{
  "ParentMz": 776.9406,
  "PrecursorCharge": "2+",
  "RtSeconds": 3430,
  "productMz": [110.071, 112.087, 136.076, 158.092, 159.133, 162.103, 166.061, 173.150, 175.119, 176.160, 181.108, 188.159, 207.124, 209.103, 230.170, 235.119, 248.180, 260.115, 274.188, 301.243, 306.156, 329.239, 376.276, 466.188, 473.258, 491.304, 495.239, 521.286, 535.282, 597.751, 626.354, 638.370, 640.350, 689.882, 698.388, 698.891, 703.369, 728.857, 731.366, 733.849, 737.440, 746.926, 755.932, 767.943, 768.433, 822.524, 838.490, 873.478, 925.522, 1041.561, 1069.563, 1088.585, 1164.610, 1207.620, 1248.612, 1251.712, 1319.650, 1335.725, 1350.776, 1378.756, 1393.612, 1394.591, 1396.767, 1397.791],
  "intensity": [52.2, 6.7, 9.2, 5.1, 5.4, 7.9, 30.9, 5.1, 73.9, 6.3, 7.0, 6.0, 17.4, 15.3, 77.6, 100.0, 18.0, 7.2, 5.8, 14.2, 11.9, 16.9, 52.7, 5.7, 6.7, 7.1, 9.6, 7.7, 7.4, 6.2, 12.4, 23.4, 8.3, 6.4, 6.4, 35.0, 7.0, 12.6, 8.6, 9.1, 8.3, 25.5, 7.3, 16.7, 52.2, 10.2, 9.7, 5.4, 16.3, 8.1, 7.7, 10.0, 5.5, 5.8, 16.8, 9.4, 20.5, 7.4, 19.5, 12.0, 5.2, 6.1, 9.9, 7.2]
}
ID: [TMT6plex]-VHNEGLPAPIVR plus a sodium ion in place of a proton (+21.982 Da), site not determined 40%
Ion assignments:
110.07	immonium H
112.09	immonium R-NH3
158.09	y1-NH3
175.12	y1
230.17	intact tag
274.19	y2
301.24	a1
329.24	b1
535.28	b8^2
640.35	b10^2
689.88	b11^2
703.37	a4
731.37	b4
767.94	parent-H2O^2
768.43	parent-NH3^2
822.52	y8
1041.56	a8
1069.56	b8
1207.62	y11-NH3
1350.78	a11
1378.76	b11

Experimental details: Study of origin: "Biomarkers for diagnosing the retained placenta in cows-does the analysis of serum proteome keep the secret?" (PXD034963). Organism: Bos taurus. Experimental condition: material: serum; time: 12-24 h after calving; mixed groups: retained placenta and physiologic puerperium samples plus pooled internal standard. Enzyme: trypsin. Instrument of acquisition: Q Exactive.